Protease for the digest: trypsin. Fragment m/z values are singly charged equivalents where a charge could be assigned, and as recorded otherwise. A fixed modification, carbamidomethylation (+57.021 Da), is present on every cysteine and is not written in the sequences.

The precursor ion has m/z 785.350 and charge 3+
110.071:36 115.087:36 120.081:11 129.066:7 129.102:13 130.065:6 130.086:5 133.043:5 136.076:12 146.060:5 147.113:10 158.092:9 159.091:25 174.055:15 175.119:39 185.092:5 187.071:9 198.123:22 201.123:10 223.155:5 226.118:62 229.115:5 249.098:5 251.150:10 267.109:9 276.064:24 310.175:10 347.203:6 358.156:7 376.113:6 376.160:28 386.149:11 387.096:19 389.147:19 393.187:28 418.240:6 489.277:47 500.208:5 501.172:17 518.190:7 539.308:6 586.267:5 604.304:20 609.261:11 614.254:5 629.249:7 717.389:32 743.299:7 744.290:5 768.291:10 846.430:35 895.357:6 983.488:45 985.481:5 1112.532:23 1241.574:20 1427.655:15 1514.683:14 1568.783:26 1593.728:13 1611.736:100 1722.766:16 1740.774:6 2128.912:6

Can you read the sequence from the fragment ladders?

With a charge of 3+, the precursor at m/z 785.350 amounts to 2353.028 Da as a neutral molecule.

y series from the C-terminal end, starting value H2O + H+ (19.018):
y1 175.119: +156.101 = R
y3 347.203: +172.084 = possibly A + T (order not shown)
y4 418.240: +71.037 = A
y5 489.277: +71.037 = A
y6 604.304: +115.027 = D
y7 717.389: +113.085 = L/I
y8 846.430: +129.041 = E
y9 983.488: +137.058 = H
y10 1112.532: +129.044 = E
y11 1241.574: +129.042 = E
y12 1427.655: +186.081 = W
y13 1514.683: +87.028 = S
y14 1611.736: +97.053 = P
y15 1740.774: +129.038 = E
y? 2128.912: +388.138 = residues left unassigned
Difference between MH+ and the last y ion: 225.12 = possibly P + Q (order not shown)

b fragments, read from the N-terminus, starting with one proton (1.007):
b2 226.118: +225.111 = possibly P + Q (order not shown)
b3 386.149: +160.031 = C(+57.02)
b4 501.172: +115.023 = D
b5 614.254: +113.082 = L/I
b6 743.299: +129.045 = E

The steps fix [225.111 Da]CDLEPSWEEHELDAA[172.084 Da]R, where a mass stands for residues that they leave open. L is written for L/I.

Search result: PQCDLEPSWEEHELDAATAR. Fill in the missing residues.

Gap 225.111 -> PQ (225.111)
Gap 172.084 -> TA (172.085)
Peptide mass: 2353.028 Da (calculated).

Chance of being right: 99%
Explained peaks:
- imm H, 110.07
- imm C(cam), 133.04
- y1-NH3, 158.09
- imm W, 159.09
- y1, 175.12
- int PS, 185.09
- int DA, 187.07
- a2, 198.12
- b2, 226.12
- int EH-H2O, 249.10
- int EH, 267.11
- int CD, 276.06
- y3, 347.20
- a3, 358.16
- b3, 386.15
- int CDL, 389.15
- y4, 418.24
- y5, 489.28
- b4, 501.17
- int CDLE, 518.19
- a5, 586.27
- y6, 604.30
- b5, 614.25
- y7, 717.39
- b6, 743.30
- y8, 846.43
- y9, 983.49
- y10, 1112.53
- y11, 1241.57
- y12, 1427.66
- y13, 1514.68
- y14-H2O, 1593.73
- y14, 1611.74
- y15-H2O, 1722.77
- y15, 1740.77
- y18, 2128.91